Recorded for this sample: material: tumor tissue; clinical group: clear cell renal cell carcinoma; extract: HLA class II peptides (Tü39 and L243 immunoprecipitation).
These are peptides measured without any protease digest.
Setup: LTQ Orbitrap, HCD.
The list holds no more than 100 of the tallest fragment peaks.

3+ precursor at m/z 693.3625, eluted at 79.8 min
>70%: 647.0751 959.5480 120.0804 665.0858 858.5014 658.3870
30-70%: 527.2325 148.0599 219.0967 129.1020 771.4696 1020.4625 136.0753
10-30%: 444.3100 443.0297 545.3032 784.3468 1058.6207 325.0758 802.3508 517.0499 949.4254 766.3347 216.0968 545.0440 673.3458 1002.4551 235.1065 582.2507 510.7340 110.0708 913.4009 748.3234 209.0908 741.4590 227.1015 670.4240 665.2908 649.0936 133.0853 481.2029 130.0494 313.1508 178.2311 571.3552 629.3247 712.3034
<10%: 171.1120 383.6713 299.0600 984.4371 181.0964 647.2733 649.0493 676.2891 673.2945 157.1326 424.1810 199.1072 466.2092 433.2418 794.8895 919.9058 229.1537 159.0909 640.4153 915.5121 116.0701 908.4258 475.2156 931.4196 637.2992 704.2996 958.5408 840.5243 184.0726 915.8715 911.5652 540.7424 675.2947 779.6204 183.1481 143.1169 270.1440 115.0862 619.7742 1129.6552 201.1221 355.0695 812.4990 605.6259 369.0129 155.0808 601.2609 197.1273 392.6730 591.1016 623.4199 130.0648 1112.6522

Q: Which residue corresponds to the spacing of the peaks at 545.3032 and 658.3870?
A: A difference of 113.0838 is observed; it matches leucine or isoleucine (L/I), residue mass 113.0841.

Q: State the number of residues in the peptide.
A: It contains 20 residues.

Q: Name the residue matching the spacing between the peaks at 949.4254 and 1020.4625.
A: Here the gap is 71.0371, a match for alanine (A) with its residue mass of 71.0371.

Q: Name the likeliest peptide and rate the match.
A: EPSQGTTTFAVTSILRVAAE - 99%

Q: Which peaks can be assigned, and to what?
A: 120.0804 = imm(F) | 130.0494 = y1-H2O | 143.1169 = internal AV-CO | 148.0599 = y1 | 171.1120 = internal AV | 199.1072 = a2 | 201.1221 = internal VT | 209.0908 = b2-H2O | 216.0968 = internal SQ | 219.0967 = y2 | 227.1015 = b2 | 313.1508 = internal PSQ | 424.1810 = b4-H2O | 481.2029 = b5-H2O | 545.3032 = y5 | 582.2507 = b6-H2O | 658.3870 = y6 | 771.4696 = y7 | 784.3468 = b8-H2O | 802.3508 = b8 | 858.5014 = y8 | 931.4196 = b9-H2O | 949.4254 = b9 | 959.5480 = y9 | 1002.4551 = b10-H2O | 1020.4625 = b10 | 1058.6207 = y10 | 1129.6552 = y11

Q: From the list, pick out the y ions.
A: y1, y2, y5, y6, y7, y8, y9, y10 and y11.